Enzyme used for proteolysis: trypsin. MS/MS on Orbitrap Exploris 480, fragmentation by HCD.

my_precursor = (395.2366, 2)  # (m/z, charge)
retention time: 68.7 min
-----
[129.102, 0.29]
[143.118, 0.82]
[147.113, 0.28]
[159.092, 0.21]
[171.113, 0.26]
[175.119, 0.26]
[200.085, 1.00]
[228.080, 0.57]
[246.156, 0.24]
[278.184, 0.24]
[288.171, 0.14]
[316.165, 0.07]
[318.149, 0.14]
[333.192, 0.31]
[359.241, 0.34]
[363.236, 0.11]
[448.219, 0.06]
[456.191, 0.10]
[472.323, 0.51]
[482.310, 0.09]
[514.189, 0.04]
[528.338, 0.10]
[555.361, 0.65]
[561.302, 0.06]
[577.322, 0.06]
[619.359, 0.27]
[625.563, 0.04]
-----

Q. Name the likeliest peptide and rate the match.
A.
  GLM[+15.9949]ILAR (99%)

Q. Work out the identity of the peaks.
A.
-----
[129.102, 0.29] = unknown
[143.118, 0.82] = a2
[147.113, 0.28] = unknown
[159.092, 0.21] = unknown
[171.113, 0.26] = b2
[175.119, 0.26] = y1
[200.085, 1.00] = unknown
[228.080, 0.57] = unknown
[246.156, 0.24] = y2
[278.184, 0.24] = unknown
[288.171, 0.14] = unknown
[316.165, 0.07] = unknown
[318.149, 0.14] = b3
[333.192, 0.31] = unknown
[359.241, 0.34] = y3
[363.236, 0.11] = precursor-CH4SO²⁺
[448.219, 0.06] = unknown
[456.191, 0.10] = unknown
[472.323, 0.51] = y4
[482.310, 0.09] = unknown
[514.189, 0.04] = unknown
[528.338, 0.10] = unknown
[555.361, 0.65] = y5-CH4SO
[561.302, 0.06] = unknown
[577.322, 0.06] = unknown
[619.359, 0.27] = y5
[625.563, 0.04] = unknown
-----

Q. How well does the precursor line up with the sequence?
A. Calculated m/z: 395.2362; error: +1.0 ppm.

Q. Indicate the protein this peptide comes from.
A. DNA topoisomerase 3-alpha (TOP3A, Q13472), residues 469 to 475.

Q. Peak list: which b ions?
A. b2 and b3.

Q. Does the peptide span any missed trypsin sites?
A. Zero missed sites.